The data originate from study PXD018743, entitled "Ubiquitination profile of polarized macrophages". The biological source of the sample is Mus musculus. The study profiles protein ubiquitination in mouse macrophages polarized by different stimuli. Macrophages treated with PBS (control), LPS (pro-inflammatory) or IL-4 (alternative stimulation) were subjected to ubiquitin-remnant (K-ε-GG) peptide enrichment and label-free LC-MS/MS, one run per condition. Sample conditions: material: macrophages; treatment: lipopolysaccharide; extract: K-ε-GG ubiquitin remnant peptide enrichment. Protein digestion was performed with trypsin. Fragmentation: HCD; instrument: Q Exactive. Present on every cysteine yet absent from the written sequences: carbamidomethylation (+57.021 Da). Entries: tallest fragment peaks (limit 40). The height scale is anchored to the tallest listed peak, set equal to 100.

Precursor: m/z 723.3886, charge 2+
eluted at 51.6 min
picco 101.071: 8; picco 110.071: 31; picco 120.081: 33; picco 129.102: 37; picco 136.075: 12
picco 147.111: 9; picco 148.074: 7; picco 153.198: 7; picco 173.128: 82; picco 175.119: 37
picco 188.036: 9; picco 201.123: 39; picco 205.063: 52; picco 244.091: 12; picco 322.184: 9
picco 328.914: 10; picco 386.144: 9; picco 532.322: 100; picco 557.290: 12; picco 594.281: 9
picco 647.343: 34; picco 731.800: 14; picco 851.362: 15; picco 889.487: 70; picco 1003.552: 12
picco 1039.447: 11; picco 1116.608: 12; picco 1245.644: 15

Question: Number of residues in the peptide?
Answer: Residues: 11.

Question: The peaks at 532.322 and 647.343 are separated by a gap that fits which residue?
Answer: A gap of 115.021 fits aspartate (D), residue mass 115.027.

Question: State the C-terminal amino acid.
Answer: R, arginine.

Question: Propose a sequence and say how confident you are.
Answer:
* TVENIK[GG]DPLFR (99%)

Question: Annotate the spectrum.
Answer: {"y4": 532.32, "a2": 173.13, "y6": 889.49, "b2": 201.12, "y1": 175.12, "y5": 647.34, "immonium F": 120.08, "y9": 1245.64, "b5": 557.29, "internal-EN": 244.09, "y8": 1116.61, "y2": 322.18}

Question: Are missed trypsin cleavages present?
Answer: None were missed.

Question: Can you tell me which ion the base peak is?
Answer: The peak at m/z 532.322 is assigned to y4, which represents the last 4 residues (PLFR), charge 1+.

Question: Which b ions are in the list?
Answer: b2 and b5.